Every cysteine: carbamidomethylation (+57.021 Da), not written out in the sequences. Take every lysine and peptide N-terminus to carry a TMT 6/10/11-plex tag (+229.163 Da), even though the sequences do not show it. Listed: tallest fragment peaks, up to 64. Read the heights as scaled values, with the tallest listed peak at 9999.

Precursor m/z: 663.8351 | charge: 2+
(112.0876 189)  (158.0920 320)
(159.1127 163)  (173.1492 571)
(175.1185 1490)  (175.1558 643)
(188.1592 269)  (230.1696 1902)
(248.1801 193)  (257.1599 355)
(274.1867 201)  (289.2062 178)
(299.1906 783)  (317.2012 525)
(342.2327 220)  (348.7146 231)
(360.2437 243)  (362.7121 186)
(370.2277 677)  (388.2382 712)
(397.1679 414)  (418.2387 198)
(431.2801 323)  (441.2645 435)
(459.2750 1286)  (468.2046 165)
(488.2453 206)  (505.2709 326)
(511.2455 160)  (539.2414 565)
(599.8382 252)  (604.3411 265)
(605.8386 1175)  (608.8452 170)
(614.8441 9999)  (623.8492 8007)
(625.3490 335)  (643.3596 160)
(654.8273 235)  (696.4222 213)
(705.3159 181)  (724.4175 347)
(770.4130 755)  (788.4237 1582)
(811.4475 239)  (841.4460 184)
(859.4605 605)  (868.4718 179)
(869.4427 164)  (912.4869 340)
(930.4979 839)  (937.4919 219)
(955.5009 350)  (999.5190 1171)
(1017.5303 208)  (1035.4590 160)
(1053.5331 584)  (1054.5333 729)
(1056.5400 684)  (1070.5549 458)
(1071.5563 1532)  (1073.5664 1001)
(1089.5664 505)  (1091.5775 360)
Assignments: y1 +R = 175.1185, y2 +V = 274.1867, y4 +GS = 418.2387, y5 +S = 505.2709, y6 +V = 604.3411, y8 +PS = 788.4237, y9 +A = 859.4605, y10 +A = 930.4979, b1 +S[Phospho] = 397.1679, b2 +A = 468.2046, b3 +A = 539.2414, y1-NH3 = 158.0920, y2-NH3 = 257.1599, y5-NH3 = 488.2453, y8-H2O = 770.4130, y9-H2O = 841.4460, y10-H2O = 912.4869, b2-H3PO4 = 370.2277, b3-H3PO4 = 441.2645, b5-H3PO4 = 625.3490, b5-H2O = 705.3159, b6-H3PO4 = 724.4175, b7-H3PO4 = 811.4475, b8-H3PO4 = 868.4718, b9-H3PO4 = 955.5009, b9-H2O = 1035.4590, a3 = 511.2455, p-H3PO4²⁺ = 614.8441, p-H2O²⁺ = 654.8273, immonium R-NH3 = 112.0876, tag ion = 230.1696
Best match: S[Phospho]AAPSVSGSVR
Assignment confidence: high, 99%
Modifications: phosphorylation on S1
Formula: C49[13C]4H93N15[15N]O21P
Theoretical neutral mass: 1325.6543 Da
Mass error: +1.0 ppm
Intensity explained: 50%
Source protein: SAM domain-containing protein (CHLRE_01g004550v5, A0A2K3E531)
Position in protein: 54-64
Protein's organism: Chlamydomonas reinhardtii
Neutral mass: 1325.656 Da

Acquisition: Sample origin: Chlamydomonas reinhardtii. Conditions of this sample: method: TMT 6-plex, Q Exactive Plus. Digestion enzyme: trypsin. Fragmentation mode: HCD.